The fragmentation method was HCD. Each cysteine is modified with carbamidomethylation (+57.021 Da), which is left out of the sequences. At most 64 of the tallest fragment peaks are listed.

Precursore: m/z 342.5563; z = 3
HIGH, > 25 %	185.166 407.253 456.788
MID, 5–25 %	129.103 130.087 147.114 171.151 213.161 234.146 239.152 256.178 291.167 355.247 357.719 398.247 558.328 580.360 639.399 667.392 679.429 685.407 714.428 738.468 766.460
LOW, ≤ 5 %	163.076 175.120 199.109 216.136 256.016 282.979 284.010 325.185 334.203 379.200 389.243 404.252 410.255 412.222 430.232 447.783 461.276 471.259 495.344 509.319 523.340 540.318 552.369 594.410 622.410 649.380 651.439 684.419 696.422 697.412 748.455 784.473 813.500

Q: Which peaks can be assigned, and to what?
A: 147.114 (y(1) +K); 234.146 (y(2) +S); 291.167 (y(3) +G); 404.252 (y(4) +L); 461.276 (y(5) +G); 558.328 (y(6) +P); 714.428 (y(7) +R); 357.719 (y(7)²⁺); 813.500 (y(8) +V); 407.253 (y(8)²⁺); 456.788 (y(9)²⁺ +V); 213.161 (b(2) +LV); 622.410 (b(6)); 129.103 (y(1)-H2O); 130.087 (y(1)-NH3); 216.136 (y(2)-H2O); 540.318 (y(6)-H2O); 696.422 (y(7)-H2O); 398.247 (y(8)-H2O²⁺); 447.783 (y(9)-H2O²⁺); 185.166 (a(2)); 594.410 (a(6)); 256.178 (int(VR)); 355.247 (int(VVR)); 410.255 (int(VRPG)); 412.222 (int(PGLGS))

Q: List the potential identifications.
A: LVVRPGLGSK
Assignment confidence: 99%

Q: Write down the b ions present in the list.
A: b2 and b6.